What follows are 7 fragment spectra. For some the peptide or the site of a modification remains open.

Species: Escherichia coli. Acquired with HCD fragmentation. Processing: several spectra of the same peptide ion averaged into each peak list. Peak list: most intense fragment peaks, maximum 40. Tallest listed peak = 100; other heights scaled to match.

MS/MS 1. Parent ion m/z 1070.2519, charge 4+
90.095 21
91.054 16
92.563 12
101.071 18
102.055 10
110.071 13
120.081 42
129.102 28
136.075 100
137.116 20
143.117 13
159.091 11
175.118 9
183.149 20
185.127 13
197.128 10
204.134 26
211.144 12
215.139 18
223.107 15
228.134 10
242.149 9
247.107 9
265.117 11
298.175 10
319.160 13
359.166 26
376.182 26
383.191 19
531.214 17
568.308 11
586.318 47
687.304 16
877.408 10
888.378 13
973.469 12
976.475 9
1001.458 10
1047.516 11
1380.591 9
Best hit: RSN[+0.9840]GDGVGGSISYEYEGFGIVGAYGAADRTN[+0.9840]LQEAQPLGN[+0.9840]GK, probability 60% or something unlisted, probability 40%
Labelled peaks: 101.071: Q immonium; 102.055: E immonium; 120.081: F immonium; 129.102: y1-H2O; 136.075: Y immonium; 183.149: internal-PL-CO; 204.134: y2; 211.144: internal-PL; 228.134: internal-VGA; 242.149: internal-LQ; 319.160: y3; 359.166: b3; 376.182: y4; 383.191: internal-PLGN[+0.9840]; 531.214: b5; 586.318: y6; 687.304: b7; 888.378: b10; 973.469: a11; 1001.458: b11; 1380.591: b14

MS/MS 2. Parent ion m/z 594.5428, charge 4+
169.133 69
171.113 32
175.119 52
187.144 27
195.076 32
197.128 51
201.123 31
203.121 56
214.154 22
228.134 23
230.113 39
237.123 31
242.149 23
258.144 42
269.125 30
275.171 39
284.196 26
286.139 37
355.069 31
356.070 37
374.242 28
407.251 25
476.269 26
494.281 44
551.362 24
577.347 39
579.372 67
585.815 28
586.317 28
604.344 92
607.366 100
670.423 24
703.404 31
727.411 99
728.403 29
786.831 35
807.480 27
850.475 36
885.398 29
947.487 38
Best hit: RLHSIPVC[+57.0215]N[+0.9840]C[+57.0215]PFNSDRVFR, probability 60% or RLHSIPVC[+57.0215]NC[+57.0215]PFN[+0.9840]SDRVFR, probability 25%
The site of the modification is ambiguous.
Labelled peaks, assuming the first: 175.119: y1; 203.121: b5+++; 407.251: b3; 476.269: b4-H2O; 494.281: b4; 577.347: y4; 579.372: a5; 607.366: b5; 786.831: y12++

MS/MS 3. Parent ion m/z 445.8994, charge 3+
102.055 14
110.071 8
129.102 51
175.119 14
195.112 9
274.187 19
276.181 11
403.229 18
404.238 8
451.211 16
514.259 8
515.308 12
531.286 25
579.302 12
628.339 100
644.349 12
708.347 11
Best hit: RFM[+15.9949]KEPQEVR, probability 99%
Mods: oxidation on M3 | Chemical formula: C57H94N18O17S
Labelled peaks: 102.055: E immonium; 175.119: y1; 274.187: y2; 276.181: a2; 403.229: y3; 404.238: y3 isotope; 451.211: b3; 514.259: y4-NH3; 515.308: b4-CH4SO; 531.286: y4; 579.302: b4; 628.339: y5; 644.349: b5-CH4SO; 708.347: b5

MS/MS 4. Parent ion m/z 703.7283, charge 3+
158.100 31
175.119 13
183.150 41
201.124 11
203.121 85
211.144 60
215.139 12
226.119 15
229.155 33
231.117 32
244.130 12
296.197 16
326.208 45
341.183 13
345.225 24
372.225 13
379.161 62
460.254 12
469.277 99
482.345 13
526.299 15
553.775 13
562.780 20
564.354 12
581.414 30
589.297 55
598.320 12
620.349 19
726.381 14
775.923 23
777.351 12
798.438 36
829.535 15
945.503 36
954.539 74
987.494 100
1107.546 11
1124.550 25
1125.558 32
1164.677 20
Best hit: RVILVGSNDPLFSIEPPQK, probability 99%
Mods: none | Chemical formula: C96H157N25O28
Labelled peaks: 226.119: internal-VGS-H2O; 244.130: internal-VGS; 372.225: y3; 469.277: y4; 482.345: b4; 526.299: b10++; 581.414: b5; 598.320: y5; 798.438: y7; 945.503: y8; 954.539: b9; 1164.677: b11

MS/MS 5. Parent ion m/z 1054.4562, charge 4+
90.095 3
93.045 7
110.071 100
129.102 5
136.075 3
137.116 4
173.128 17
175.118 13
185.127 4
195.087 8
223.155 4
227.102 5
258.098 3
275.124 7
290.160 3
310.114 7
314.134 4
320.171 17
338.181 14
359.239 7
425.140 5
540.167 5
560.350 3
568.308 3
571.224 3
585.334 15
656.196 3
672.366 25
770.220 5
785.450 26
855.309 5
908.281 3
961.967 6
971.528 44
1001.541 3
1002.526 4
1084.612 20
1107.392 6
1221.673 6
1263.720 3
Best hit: SIHGDDDDHDHAEKSDEDHHHGDFNMHLWLSPEIAR, probability 90%
Mods: none | Chemical formula: C178H252N56O63S
Labelled peaks: 110.071: H immonium; 173.128: a2; 175.118: y1; 185.127: internal-IA; 195.087: internal-HG; 227.102: internal-PE; 275.124: internal-HH; 310.114: internal-HGD; 314.134: internal-SPE; 320.171: b3-H2O; 338.181: b3; 359.239: y3; 425.140: internal-HGDD; 568.308: y5-NH3; 585.334: y5; 672.366: y6; 785.450: y7; 855.309: b8; 961.967: y16++; 971.528: y8; 1084.612: y9; 1107.392: b10; 1221.673: y10

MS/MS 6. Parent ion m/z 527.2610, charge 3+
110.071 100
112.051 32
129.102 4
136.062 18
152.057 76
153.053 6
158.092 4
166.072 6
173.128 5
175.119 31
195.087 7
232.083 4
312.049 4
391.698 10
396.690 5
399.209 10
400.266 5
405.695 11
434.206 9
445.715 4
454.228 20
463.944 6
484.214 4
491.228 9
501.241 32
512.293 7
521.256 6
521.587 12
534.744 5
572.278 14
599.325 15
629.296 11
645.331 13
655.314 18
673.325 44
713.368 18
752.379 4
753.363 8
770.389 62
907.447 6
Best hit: RTQDATHGNSLSHR, probability 99%
Mods: none | Chemical formula: C62H102N26O23
Labelled peaks: 110.071: H immonium; 158.092: y1-NH3; 175.119: y1; 195.087: internal-HG; 396.690: b7-H2O++; 399.209: y3; 405.695: b7++; 434.206: b8++; 445.715: y8-NH3++; 454.228: y8++; 484.214: b4-NH3; 491.228: b9++; 501.241: b4; 512.293: y4; 521.256: precursor-H2O+++; 521.587: precursor-NH3+++; 534.744: b10++; 572.278: b5; 599.325: y5; 645.331: a6; 655.314: b6-H2O; 673.325: b6; 713.368: y6; 752.379: y7-H2O; 753.363: y7-NH3; 770.389: y7; 907.447: y8

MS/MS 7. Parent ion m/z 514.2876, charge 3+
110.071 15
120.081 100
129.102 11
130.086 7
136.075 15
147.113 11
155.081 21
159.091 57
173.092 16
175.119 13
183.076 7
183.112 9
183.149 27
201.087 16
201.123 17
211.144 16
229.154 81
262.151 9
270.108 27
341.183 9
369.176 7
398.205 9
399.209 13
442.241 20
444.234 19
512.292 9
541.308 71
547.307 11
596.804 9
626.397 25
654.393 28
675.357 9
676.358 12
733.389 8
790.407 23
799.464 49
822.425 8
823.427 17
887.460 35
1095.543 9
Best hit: RLDGVIPGWTEGLK, probability 99%
Mods: none | Chemical formula: C70H113N19O20
Labelled peaks: 129.102: y1-H2O; 130.086: y1-NH3; 147.113: y1; 159.091: W immonium; 262.151: b5-H2O++; 442.241: b4; 444.234: y8++; 541.308: b5; 547.307: y5; 626.397: a6; 654.393: b6; 733.389: y6; 790.407: y7; 887.460: y8